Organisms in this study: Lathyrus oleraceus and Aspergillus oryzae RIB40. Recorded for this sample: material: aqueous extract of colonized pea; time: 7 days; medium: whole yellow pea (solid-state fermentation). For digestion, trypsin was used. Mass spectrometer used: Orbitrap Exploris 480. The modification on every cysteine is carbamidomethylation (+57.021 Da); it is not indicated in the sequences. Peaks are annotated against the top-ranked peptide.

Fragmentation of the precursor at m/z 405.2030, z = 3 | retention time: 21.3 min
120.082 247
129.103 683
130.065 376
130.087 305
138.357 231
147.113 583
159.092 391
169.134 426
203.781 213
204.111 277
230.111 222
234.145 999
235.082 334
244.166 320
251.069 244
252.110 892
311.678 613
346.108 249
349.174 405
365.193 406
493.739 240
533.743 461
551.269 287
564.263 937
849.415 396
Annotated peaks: 234.145 y2 | 564.263 y5 | 252.110 int NH | 129.103 y1-H2O | 147.113 y1 | 365.193 b3 | 349.174 y3 | 849.415 y7 | 159.092 imm(W) | 130.087 y1-NH3 | 551.269 b4 | 493.739 y8++ | 230.111 y4-H2O++
Assignment: INHWVSQDSK
Estimated confidence: 0.99
Close rivals: none in contention
PTMs: none
Monoisotopic mass: 1212.5887 Da
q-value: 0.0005
From protein: SspA (sspA, C5H8J4)
Neutral mass: 1212.587 Da
Residues the ladder does not order: I1-N2, S6-Q7